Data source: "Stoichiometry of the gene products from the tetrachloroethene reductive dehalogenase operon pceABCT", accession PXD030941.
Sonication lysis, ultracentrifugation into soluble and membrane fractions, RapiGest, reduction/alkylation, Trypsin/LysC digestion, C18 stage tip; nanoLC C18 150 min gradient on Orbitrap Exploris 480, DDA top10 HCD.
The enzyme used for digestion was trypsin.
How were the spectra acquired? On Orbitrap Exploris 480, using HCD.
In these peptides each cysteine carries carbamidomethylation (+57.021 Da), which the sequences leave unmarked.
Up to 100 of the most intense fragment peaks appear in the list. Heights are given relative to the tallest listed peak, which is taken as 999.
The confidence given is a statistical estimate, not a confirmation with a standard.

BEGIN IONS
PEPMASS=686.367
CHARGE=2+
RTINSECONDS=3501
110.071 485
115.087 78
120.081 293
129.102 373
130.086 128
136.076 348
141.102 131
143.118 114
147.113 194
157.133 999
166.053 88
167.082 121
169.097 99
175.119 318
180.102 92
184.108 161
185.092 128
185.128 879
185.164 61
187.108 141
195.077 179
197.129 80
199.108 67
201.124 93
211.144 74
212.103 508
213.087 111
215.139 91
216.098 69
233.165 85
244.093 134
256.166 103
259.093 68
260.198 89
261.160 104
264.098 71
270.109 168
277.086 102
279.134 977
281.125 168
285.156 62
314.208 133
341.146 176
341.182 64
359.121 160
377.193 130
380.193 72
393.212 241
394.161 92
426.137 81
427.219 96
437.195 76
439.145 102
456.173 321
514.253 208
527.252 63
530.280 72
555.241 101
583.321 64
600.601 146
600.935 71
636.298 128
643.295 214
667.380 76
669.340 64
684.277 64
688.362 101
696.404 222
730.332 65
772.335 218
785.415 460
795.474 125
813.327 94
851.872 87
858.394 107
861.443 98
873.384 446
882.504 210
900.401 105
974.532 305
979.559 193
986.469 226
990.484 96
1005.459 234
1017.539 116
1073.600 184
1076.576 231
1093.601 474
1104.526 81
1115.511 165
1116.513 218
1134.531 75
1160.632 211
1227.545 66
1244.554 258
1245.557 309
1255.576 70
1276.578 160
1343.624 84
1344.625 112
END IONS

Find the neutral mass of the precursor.
1370.719 Da, the result of (m/z minus 1.00728) times 2.

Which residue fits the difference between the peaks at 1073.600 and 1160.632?
With a residue mass of 87.032, serine (S) matches the gap of 87.032.

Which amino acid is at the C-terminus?
Y = tyrosine.

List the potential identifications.
NPSVIRPLTDPY 99%

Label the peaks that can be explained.
279.13 y2; 394.16 y3; 861.44 y7; 974.53 y8; 1073.60 y9; 1160.63 y10; 212.10 b2; 1093.60 b10; 195.08 b2-NH3; 281.13 b3-H2O; 380.19 b4-H2O; 1076.58 b10-NH3; 184.11 a2; 427.22 int(PLTD); 136.08 imm. Y

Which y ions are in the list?
y2, y3, y7, y8, y9 and y10.

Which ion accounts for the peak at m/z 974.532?
m/z 974.532: y8, the last 8 residues (IRPLTDPY), charge 1+.

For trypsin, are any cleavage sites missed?
No.